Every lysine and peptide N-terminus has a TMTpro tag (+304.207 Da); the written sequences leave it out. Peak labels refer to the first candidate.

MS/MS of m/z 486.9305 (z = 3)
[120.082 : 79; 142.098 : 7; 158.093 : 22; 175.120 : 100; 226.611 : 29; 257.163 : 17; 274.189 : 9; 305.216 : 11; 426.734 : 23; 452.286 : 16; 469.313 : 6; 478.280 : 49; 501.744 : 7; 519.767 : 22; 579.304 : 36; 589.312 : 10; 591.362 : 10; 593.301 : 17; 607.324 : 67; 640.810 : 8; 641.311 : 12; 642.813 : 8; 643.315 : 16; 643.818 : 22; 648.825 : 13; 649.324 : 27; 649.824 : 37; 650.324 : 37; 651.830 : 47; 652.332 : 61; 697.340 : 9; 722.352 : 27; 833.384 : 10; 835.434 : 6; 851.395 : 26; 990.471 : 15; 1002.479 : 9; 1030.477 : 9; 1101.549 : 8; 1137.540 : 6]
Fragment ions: 175.120 [y1 +R] | 274.189 [y2 +V] | 478.280 [y4 +GF] | 607.324 [y5 +E] | 722.352 [y6 +D] | 851.395 [y7 +E] | 452.286 [b1 +F] | 426.734 [b4++ +RED] | 519.767 [b6++ +EG] | 593.301 [b7++ +F] | 158.093 [y1-NH3] | 257.163 [y2-NH3] | 589.312 [y5-H2O] | 833.384 [y7-H2O] | 990.471 [y8-NH3] | 591.362 [b2-NH3] | 835.434 [b4-NH3] | 120.082 [imm F] | 305.216 [tag ion]
Proposed peptide: FREDEGFVR 99%
PTMs: only the fixed ones
Chemical formula: C59[13C]7H100N16[15N]2O19
Monoisotopic mass: 1457.7588 Da
Mass error: +7.5 ppm
Share of listed intensity explained: 56%
From protein: Potassium voltage-gated channel subfamily A member 4 (Kcna4, Q61423)
Location: 270-278

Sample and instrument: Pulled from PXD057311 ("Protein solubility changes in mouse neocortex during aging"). Organism: Mus musculus. Experimental condition: run type: fraction series; material: neocortex; fraction: basic pH fraction 54. The peptides result from digestion with trypsin. Fragmentation by HCD; spectra measured on Orbitrap Exploris 480.